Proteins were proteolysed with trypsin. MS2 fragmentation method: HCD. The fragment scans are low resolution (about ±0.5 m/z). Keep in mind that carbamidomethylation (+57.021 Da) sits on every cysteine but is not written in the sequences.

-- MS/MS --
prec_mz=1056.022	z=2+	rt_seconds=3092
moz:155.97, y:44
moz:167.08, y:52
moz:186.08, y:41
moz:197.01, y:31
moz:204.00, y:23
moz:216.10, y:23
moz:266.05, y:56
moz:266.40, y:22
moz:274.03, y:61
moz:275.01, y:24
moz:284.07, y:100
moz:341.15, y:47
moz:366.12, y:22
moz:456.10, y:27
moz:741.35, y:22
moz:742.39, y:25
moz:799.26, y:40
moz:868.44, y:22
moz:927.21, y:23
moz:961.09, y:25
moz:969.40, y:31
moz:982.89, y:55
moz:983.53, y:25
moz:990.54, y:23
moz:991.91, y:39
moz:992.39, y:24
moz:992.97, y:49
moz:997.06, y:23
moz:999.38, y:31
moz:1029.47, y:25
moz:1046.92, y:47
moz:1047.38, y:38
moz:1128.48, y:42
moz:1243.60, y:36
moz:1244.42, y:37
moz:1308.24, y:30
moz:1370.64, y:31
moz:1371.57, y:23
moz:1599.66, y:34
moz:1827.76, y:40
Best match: none found